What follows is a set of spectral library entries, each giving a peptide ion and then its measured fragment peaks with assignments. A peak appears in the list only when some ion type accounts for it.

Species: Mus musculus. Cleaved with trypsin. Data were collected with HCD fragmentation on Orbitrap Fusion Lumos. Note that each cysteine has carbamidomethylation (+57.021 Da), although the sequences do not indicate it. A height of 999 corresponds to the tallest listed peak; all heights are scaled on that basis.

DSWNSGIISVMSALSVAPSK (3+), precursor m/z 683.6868
[
159.091	376 immonium W
159.113	122 internal SV-CO
173.128	129 internal IS-CO
185.093	88 internal PS
185.128	87 internal AL
187.108	86 internal SV
201.123	83 internal IS
202.081	77 internal NS
234.144	270 y2
274.119	83 internal SW
301.130	76 internal WN
313.188	121 y3-H2O
331.198	999 y3
371.135	138 b3-H2O
402.235	534 y4
501.299	116 y5
588.336	625 y6
590.220	87 b5
647.242	109 b6
701.420	484 y7
742.316	165 b7-H2O
760.333	134 b7
772.458	200 y8
859.488	595 y9
873.419	106 b8
990.530	418 y10
]
Est. probability: 99%

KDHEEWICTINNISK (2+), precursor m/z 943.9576
[
216.134	246 a2
226.119	369 b2-H2O
234.145	999 y2
244.131	193 b2
315.166	274 internal NIS
342.176	249 internal INN
347.230	251 y3
363.180	200 b3-H2O
381.188	330 b3
461.271	332 y4
510.229	298 b4
575.314	441 y5
621.259	202 b5-H2O
639.276	401 b5
825.358	475 b6
931.473	209 y8-H2O
935.453	217 precursor-NH3++
938.433	738 b7
949.475	448 y8
1199.509	298 b9
1248.640	229 y10
1377.668	256 y11
1378.672	265 y11 13C
]
Est. probability: 99%